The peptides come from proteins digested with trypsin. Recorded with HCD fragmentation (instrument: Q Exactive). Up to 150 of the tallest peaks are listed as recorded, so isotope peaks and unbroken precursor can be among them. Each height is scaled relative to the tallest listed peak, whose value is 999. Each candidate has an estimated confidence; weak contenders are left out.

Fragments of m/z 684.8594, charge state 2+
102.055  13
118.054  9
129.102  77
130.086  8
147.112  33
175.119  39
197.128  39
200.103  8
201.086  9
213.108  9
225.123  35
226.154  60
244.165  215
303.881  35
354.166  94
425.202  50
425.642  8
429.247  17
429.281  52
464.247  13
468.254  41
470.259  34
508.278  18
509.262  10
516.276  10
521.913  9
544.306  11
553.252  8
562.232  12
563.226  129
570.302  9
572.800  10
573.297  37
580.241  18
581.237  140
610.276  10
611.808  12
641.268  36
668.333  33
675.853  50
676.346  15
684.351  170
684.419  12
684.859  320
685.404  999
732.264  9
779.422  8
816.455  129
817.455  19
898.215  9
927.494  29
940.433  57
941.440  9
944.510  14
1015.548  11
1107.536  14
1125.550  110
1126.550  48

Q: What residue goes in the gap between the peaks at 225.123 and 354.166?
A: Observed 129.043, residue mass 129.043, matched to glutamate (E).

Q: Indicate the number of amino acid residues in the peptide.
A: Residue count: 13.

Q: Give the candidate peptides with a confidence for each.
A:
1) [Gln->pyro-Glu]-QIEAQGSKDGKPK: 0.99

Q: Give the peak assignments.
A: 147.112 is y1; 244.165 is y2; 429.281 is y4; 544.306 is y5; 816.455 is y8; 944.510 is y9; 1015.548 is y10; 508.278 is y10(2+); 572.800 is y11(2+); 225.123 is b2; 354.166 is b3; 425.202 is b4; 610.276 is b6; 940.433 is b9; 1125.550 is b11; 611.808 is b12(2+); 129.102 is y1-18; 130.086 is y1-17; 226.154 is y2-18; 927.494 is y9-17; 464.247 is y9-17(2+); 1107.536 is b11-18; 197.128 is a2; 675.853 is precursor-18(2+); 676.346 is precursor-17(2+); 684.859 is precursor(2+); 200.103 is int. AQ; 201.086 is int. EA; 429.247 is int. KDGK; 102.055 is imm E; 817.455 is y8+i; 941.440 is b9+i; 1126.550 is b11+i

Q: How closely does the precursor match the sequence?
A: Theoretical m/z = 684.8595, thus error = -0.2 ppm.

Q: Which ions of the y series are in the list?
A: y1, y2, y4, y5, y8, y9, y10 and y11.

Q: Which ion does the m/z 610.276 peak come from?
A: It is b6 at m/z 610.276: the first 6 residues (QIEAQG), charge 1+.